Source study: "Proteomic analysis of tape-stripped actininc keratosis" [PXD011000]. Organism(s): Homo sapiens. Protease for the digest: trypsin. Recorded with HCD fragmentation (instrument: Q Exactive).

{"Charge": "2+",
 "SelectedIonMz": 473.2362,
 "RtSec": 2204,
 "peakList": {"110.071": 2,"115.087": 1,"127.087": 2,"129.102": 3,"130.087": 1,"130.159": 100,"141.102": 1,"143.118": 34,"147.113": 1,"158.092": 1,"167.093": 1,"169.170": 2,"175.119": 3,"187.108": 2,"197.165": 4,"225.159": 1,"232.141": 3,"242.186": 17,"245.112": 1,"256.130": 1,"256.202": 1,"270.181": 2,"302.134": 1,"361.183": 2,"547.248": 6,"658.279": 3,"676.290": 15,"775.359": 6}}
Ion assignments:
175.119,y(1) +R
232.141,y(2) +G
361.183,y(3) +E
547.248,y(5) +GE
676.290,y(6) +E
775.359,y(7) +V
270.181,b(2) +(+57.02)-LV
158.092,y(1)-17
658.279,y(6)-18
143.118,a(1)
242.186,a(2)
Assignment: (+57.02)-LVEGEEGR
Confidence: 90%
Alternatives: none in contention
Precursor mass error: +1.6 ppm; Matched intensity: 42%; Cleavages seen: 6 of 7; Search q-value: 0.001; Observed mass: 944.458 Da; Order not fixed by the main ion series: G4-E5